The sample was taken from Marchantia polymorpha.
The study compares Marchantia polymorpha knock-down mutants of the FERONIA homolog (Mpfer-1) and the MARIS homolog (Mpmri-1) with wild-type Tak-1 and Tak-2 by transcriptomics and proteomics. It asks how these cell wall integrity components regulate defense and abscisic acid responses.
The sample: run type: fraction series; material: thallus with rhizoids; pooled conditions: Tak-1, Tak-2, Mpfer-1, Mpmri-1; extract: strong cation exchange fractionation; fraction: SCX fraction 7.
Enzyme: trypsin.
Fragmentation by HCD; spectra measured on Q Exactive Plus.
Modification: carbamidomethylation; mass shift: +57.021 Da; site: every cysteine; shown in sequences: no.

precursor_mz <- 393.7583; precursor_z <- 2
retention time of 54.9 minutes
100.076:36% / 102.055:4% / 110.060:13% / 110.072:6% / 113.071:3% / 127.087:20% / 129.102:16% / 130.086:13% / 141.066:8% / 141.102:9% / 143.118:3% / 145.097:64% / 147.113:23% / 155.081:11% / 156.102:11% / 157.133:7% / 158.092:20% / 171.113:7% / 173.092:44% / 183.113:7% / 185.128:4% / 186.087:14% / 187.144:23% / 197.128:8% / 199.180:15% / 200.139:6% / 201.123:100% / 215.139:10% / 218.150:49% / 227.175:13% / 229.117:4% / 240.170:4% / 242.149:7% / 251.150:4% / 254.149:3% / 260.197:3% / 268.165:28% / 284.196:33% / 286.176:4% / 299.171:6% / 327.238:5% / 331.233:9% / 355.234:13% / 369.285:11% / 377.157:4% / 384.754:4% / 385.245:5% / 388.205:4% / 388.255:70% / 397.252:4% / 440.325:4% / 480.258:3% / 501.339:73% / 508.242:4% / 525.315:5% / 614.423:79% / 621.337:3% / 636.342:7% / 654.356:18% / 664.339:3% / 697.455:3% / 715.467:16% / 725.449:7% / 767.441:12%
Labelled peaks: 147.113 (y1), 218.150 (y2), 331.233 (y3), 388.255 (y4), 501.339 (y5), 614.423 (y6), 715.467 (y7), 173.092 (b2), 286.176 (b3), 129.102 (y1-H2O), 130.086 (y1-NH3), 200.139 (y2-H2O), 201.123 (y2-NH3), 697.455 (y7-H2O), 155.081 (b2-H2O), 268.165 (b3-H2O), 145.097 (a2), 384.754 (p-H2O 2+), 385.245 (p-NH3 2+), 143.118 (internal LG-CO), 157.133 (internal IA-CO), 171.113 (internal LG), 185.128 (internal IA), 187.144 (internal TL-CO), 197.128 (internal TL-H2O), 199.180 (internal LL-CO), 215.139 (internal TL), 227.175 (internal LL), 242.149 (internal GIA), 284.196 (internal LLG), 355.234 (internal LGIA)
Proposed sequence: ATLLGIAK [confident, 99%]
Modified residues: none; Elemental formula: C36H67N9O10; Mass error: +1.2 ppm; Intensity explained: 74%; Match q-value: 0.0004; Organism: Marchantia polymorpha; Stretches of unproven order: none
Further peaks fit a co-eluting peptide: DINALEQHIK (3+), giving 229.117 (b2), 260.197 (y2), 397.252 (y3), 525.315 (y4), 654.356 (y5), 767.441 (y6)